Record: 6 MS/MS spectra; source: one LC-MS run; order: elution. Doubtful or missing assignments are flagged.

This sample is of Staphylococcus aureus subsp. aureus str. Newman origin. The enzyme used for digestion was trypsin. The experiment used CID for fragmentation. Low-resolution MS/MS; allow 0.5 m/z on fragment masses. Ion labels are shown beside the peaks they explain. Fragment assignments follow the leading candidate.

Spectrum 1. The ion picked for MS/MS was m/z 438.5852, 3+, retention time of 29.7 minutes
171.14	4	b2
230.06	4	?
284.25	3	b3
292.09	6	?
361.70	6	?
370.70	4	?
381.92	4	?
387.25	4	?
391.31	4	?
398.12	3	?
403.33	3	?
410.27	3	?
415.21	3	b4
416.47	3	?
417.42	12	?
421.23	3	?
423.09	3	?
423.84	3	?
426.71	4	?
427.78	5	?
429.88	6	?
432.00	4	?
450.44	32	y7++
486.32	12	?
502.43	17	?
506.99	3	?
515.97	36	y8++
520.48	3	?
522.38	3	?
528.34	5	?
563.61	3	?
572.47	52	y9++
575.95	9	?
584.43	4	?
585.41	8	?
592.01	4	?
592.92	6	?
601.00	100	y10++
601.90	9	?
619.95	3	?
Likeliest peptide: IGIMPGYIH[+57.0215]KK (0.55); else IGIMPGYIHK[+57.0215]K (0.15)

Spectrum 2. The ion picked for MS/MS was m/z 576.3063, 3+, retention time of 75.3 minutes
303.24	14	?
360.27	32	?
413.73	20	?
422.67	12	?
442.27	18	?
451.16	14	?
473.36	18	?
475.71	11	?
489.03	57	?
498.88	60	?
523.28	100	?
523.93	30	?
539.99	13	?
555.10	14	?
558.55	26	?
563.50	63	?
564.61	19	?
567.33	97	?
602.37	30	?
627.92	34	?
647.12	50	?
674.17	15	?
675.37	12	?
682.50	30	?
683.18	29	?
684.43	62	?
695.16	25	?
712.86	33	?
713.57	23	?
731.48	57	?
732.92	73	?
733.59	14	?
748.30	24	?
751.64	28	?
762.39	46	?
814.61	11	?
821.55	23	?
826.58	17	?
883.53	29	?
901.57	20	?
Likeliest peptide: not identified

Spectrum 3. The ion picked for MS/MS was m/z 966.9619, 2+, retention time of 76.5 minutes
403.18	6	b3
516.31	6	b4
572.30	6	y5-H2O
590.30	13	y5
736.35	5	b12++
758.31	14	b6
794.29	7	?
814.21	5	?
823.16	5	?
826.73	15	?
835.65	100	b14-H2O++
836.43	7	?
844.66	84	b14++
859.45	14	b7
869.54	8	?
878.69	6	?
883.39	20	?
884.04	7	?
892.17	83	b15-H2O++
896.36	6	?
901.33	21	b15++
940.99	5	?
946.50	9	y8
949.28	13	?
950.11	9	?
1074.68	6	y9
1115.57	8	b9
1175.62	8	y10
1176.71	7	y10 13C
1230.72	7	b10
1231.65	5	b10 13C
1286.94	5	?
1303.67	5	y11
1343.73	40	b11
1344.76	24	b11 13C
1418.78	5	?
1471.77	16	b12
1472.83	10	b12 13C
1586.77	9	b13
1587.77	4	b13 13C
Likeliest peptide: [+57.0215]-TEDINQTKQDIQDTLN (0.70)

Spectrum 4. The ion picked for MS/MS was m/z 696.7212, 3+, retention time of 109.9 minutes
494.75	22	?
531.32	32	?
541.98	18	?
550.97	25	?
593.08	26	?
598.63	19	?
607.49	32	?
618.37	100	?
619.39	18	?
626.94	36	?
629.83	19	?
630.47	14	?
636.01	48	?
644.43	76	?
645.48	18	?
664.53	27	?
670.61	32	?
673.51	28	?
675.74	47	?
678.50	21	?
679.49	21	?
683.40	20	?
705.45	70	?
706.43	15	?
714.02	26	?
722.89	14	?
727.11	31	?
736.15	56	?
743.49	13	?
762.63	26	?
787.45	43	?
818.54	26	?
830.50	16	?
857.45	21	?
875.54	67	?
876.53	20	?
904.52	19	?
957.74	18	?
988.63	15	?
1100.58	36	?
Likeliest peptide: unassigned

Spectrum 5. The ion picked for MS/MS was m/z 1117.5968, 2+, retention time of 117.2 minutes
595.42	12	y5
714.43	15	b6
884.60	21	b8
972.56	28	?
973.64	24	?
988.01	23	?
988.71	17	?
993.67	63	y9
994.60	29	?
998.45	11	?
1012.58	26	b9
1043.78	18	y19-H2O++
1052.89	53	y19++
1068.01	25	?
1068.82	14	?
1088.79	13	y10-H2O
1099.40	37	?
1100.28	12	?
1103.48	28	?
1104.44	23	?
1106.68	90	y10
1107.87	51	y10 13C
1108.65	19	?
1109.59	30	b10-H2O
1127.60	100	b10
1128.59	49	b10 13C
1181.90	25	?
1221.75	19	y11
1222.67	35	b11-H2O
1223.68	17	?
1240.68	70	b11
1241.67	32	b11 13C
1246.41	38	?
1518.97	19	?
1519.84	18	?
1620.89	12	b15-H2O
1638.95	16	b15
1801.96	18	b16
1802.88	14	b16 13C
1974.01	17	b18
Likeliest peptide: EEREAVGIQDLPSTLYTALK at M+1 (0.99)

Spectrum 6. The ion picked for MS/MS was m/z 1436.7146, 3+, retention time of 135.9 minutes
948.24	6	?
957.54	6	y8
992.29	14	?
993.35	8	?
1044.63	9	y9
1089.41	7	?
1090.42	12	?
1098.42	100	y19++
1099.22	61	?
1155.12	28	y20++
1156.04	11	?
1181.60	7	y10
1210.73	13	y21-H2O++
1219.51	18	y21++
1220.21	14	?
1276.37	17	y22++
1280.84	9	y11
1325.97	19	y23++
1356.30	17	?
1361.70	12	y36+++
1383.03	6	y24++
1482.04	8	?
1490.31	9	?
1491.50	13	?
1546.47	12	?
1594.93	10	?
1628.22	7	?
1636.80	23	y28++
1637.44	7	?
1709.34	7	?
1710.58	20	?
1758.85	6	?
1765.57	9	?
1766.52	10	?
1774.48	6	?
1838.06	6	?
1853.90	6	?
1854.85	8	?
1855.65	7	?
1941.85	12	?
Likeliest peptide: LIGGSGNYQFYQTNDVIEIPDAN[+0.9840]QFEIVHSELLNQNVK (0.45); else LIGGSGNYQFYQTNDVIEIPDANQ[+0.9840]FEIVHSELLNQNVK (0.20); else LIGGSGNYQFYQTNDVIEIPDANQFEIVHSELLNQNVK at M+1 (0.10)